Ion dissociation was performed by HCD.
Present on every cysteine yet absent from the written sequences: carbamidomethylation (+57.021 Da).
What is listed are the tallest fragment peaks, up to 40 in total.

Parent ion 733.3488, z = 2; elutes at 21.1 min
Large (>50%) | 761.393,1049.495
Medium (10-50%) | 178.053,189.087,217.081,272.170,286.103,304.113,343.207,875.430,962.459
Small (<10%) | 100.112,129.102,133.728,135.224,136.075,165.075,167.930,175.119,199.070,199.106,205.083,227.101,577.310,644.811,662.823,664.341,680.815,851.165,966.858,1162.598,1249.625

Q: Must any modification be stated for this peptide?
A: No reportable modification.

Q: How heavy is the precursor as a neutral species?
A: Multiplying (m/z − 1.00728) by 2 gives a neutral mass of 1464.683 Da.

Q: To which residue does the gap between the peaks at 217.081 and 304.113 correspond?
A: The difference is 87.032, which corresponds to serine (S), residue mass 87.032.

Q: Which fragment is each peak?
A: y1 175.119, y2 272.170, y3 343.207, y5 577.310, y6 664.341, y7 761.393, y8 875.430, y9 962.459, y10 1049.495, y11 1162.598, y12 1249.625, b2 217.081, b3 304.113, y13-H2O^2 680.815, b2-H2O 199.070, b3-H2O 286.103, a2 189.087

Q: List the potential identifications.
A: {"SESLSSNPSSFAPR": "confident"}

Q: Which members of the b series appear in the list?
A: b2 and b3.

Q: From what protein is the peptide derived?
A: Acrosin-binding protein (ACRBP, Q8NEB7), residues 258 to 271.

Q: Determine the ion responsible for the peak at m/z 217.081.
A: The m/z 217.081 peak is b2, meaning the first 2 residues (SE), charge 1+.

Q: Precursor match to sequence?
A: The computed m/z is 733.3495; the error is therefore -1.0 ppm.